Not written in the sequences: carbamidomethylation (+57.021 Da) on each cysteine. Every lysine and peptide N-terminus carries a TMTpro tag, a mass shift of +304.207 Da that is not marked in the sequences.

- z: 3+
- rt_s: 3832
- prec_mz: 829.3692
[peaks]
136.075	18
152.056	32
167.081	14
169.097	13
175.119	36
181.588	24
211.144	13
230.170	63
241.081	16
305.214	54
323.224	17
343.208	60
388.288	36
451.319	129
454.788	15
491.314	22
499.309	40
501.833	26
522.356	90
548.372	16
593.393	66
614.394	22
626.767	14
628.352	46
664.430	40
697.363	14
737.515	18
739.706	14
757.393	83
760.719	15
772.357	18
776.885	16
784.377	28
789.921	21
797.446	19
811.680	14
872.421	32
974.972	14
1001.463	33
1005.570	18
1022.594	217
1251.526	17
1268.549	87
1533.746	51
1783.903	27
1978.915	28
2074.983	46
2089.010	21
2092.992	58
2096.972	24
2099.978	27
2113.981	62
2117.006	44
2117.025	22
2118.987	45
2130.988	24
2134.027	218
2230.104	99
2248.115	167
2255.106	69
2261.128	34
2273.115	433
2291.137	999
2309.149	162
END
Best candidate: RGLLYDS[Phospho]S[Phospho]EEDEERPAR
Probability correct: 0.90
Monoisotopic mass: 2485.0848 Da; Intensity explained: 16%; From protein: DNA replication licensing factor MCM2 (Mcm2, P97310)
Labelled peaks: 175.119 y1 | 343.208 y3 | 499.309 y4 | 628.352 y5 | 757.393 y6 | 872.421 y7 | 1001.463 y8 | 1022.594 b6 | 614.394 b3-NH3 | 1005.570 b6-NH3 | 136.075 imm(Y) | 305.214 intact tag

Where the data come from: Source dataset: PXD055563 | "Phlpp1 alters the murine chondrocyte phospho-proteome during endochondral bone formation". The sample was taken from Mus musculus. Conditions of this sample: material: chondrocytes; extract: phosphopeptide enriched (Fe-NTA); fraction: 03. Proteins were cut into peptides with trypsin. The data come from Orbitrap Fusion Lumos.